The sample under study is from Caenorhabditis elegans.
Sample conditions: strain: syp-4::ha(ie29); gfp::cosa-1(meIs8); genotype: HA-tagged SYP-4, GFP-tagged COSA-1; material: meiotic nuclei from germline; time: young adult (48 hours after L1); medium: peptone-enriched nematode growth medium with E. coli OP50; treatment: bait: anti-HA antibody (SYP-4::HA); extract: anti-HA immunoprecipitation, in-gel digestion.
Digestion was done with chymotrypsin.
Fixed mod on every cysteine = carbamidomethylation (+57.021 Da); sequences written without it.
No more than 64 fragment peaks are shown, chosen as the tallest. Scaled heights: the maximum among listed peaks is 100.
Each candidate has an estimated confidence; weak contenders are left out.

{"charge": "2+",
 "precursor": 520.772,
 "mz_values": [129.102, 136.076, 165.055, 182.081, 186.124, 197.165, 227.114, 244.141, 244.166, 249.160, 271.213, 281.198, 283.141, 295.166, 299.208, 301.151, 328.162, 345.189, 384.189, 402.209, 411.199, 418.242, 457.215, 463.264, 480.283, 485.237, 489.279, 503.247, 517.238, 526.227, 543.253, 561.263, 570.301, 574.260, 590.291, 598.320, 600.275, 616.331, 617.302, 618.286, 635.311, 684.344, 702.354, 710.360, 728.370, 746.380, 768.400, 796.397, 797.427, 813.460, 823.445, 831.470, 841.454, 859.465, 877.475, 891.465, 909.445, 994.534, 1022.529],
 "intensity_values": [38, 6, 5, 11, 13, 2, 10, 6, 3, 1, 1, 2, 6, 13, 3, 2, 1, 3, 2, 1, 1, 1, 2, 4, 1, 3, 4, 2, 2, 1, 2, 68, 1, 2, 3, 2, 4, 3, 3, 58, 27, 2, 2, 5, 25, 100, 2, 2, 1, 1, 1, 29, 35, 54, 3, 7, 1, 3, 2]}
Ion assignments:
y1 +Y: 182.081
y2 +I: 295.166
y4 +GK: 480.283
b2 +SR: 244.141
b3 +T: 345.189
b5 +TD: 561.263
b6 +G: 618.286
b7 +K: 746.380
b8 +I: 859.465
b2-17: 227.114
b3-17: 328.162
b5-18: 543.253
b6-18: 600.275
b7-18: 728.370
b8-18: 841.454
a6: 590.291
a8: 831.470
internal GK: 186.124
internal GKI: 299.208
internal DGK: 301.151
Y immonium: 136.076
Proposed peptides:
* SRTTDGKIY (secure, 99%)
Formula: C44H73N13O16
Monoisotopic mass: 1039.5298 Da
Observed mass: 1039.529 Da
Stretches of unproven order: S1-R2, T4-D5